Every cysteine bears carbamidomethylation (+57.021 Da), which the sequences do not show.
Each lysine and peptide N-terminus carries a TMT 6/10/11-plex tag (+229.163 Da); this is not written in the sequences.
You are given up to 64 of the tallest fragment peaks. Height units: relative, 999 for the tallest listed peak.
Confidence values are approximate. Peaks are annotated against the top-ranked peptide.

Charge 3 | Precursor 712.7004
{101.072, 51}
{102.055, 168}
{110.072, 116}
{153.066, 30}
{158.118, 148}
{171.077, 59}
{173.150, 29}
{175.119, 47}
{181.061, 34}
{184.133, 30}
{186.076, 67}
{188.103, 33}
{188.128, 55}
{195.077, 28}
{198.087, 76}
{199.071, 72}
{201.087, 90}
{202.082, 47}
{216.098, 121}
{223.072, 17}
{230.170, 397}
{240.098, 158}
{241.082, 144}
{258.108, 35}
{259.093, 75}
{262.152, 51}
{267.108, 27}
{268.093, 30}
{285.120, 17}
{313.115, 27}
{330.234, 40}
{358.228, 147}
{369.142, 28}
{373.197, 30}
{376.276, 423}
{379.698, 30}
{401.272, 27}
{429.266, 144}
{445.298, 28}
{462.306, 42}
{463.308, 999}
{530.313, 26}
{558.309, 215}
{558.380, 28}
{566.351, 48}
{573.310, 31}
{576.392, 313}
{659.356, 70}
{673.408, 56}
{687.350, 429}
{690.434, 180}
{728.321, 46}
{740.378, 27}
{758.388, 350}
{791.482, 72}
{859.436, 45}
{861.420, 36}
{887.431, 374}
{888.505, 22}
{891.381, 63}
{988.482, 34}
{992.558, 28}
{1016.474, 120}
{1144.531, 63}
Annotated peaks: 376.276 (y1), 463.308 (y2), 576.392 (y3), 690.434 (y4), 791.482 (y5), 992.558 (y7), 358.228 (b1), 429.266 (b2), 558.309 (b3), 687.350 (b4), 758.388 (b5), 887.431 (b6), 1016.474 (b7), 1144.531 (b8), 445.298 (y2-H2O), 558.380 (y3-H2O), 673.408 (y4-NH3), 888.505 (y6-NH3), 740.378 (b5-H2O), 330.234 (a1), 401.272 (a2), 530.313 (a3), 659.356 (a4), 859.436 (a6), 988.482 (a7), 188.103 (internal QS-CO), 198.087 (internal QS-H2O), 201.087 (internal AE), 202.082 (internal SN), 216.098 (internal QS), 240.098 (internal EQ-H2O), 241.082 (internal EE-H2O), 258.108 (internal EQ), 259.093 (internal EE), 101.072 (Q immonium), 102.055 (E immonium), 230.170 (tag ion)
Potential peptides:
1. QAEEAEEQSNTNLSK - 99%
Error: +2.1 ppm
Cleavages seen: 13 of 14
Protein: Myosin-2 (Myh2, G3UW82)
Location: 1888-1902
Species: Mus musculus
Stretches of unproven order: S9-N10

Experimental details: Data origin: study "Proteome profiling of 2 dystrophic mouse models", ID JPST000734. organism=Mus musculus. Conditions of this sample: strain: C57BL/6 background; material: tibialis anterior muscle; health: mixed: healthy and Duchenne muscular dystrophy models; time: 16 weeks of age; multiplexed genotypes: wild type, mdx, mdx52 (3 mice each); fraction: IEF fraction 24. Proteins were cut into peptides with trypsin. Spectra from Q Exactive, fragmentation method HCD.